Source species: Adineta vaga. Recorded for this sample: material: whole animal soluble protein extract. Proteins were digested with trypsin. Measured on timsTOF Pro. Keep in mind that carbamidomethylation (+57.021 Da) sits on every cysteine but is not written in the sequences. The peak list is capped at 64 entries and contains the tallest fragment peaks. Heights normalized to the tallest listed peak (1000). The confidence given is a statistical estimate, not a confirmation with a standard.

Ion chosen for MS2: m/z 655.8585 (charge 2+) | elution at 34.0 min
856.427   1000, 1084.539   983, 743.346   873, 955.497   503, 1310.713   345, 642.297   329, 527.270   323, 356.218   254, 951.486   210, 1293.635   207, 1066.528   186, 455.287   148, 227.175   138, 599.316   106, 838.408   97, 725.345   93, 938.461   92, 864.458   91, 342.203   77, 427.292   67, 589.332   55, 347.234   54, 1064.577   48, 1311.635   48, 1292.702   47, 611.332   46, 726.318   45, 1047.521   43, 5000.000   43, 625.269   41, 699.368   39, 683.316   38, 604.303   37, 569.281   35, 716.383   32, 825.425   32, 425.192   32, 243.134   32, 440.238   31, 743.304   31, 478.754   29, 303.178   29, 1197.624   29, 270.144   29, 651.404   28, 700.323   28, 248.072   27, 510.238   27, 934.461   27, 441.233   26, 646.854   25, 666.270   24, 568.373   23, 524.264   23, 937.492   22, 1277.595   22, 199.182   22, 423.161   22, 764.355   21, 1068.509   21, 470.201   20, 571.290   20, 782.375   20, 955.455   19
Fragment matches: 856.427 y7; 1084.539 y9; 743.346 y6; 955.497 y8; 1310.713 p; 642.297 y5; 527.270 y4; 356.218 b3; 1066.528 y9-H2O; 455.287 b4; 227.175 b2; 599.316 y10++; 342.203 IEV internal; 427.292 a4; 726.318 y6-NH3; 625.269 y5-NH3; 243.134 IE internal; 440.238 y3; 303.178 y2; 1197.624 y10; 651.404 b6-H2O; 510.238 y4-NH3; 646.854 p-H2O++; 568.373 b5; 937.492 y8-H2O; 199.182 a2
Rank 1: LIEVLTDSHQR, probability 99%
Modifications: none | Chemical formula: C56H95N17O19 | Calculated mass: 1309.6990 Da | Cleavages seen: 9 of 10 | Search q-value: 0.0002 | Measured neutral mass: 1309.702 Da | Residues the ladder does not order: Q10-R11